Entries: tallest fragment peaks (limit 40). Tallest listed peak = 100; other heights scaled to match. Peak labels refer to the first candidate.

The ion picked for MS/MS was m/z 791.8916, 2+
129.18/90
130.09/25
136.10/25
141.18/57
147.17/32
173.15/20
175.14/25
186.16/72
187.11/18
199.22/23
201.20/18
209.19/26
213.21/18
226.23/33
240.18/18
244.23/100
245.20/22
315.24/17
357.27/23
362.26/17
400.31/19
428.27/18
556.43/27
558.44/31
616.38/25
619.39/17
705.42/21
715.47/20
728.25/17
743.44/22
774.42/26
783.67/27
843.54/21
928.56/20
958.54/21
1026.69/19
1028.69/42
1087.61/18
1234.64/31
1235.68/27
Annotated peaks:
147.17	y1 +K
244.23	y2 +P
357.27	y3 +L
616.38	y6 +GSD
715.47	y7 +V
843.54	y8 +Q
958.54	y9 +D
1087.61	y10 +E
1234.64	y11 +F
186.16	b1 +[+57.0215]-K
556.43	b9 2+
129.18	y1-H2O
226.23	y2-H2O
136.10	imm(Y)
1235.68	y11 isotope
Sequence: [+57.0215]-KYFEDQVGSDLPK - 70%; other - 30%

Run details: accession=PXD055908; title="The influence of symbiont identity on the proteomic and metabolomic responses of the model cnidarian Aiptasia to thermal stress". Organism(s): Exaiptasia diaphana. Sample conditions: material: host tissue fraction (symbionts removed). Peptides were generated by digestion with trypsin. Spectra from Orbitrap Fusion Lumos, fragmentation method HCD. Fragment tolerance: 0.5 m/z.